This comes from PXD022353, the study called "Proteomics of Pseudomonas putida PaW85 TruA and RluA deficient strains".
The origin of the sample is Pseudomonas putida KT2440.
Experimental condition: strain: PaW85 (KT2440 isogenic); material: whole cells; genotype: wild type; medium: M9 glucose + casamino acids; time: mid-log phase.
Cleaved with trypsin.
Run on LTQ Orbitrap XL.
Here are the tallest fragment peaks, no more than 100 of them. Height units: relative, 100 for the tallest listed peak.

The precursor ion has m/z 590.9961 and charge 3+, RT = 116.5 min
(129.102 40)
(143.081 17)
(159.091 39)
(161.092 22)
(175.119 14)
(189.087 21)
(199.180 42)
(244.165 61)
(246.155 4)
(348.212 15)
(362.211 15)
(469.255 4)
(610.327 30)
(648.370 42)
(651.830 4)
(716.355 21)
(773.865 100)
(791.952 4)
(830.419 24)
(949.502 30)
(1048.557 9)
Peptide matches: {"STGKVHLVDSVGVFTPK": 0.90}
Formula: C80H131N21O24
Calculated mass: 1769.9676 Da
Precursor error: -0.6 ppm
Matched intensity: 50%
Bond coverage: 7 of 16
Species: Pseudomonas putida
Order not fixed by the main ion series: S1-T2, G3-H6, S10-V11, G12-T15, P16-K17
Annotation: 244.165 [y2], 648.370 [y6], 129.102 [y1-18], 610.327 [b6], 949.502 [y9], 161.092 [a2], 189.087 [b2], 362.211 [b7^2], 1048.557 [y10], 791.952 [y15^2], 469.255 [b9^2]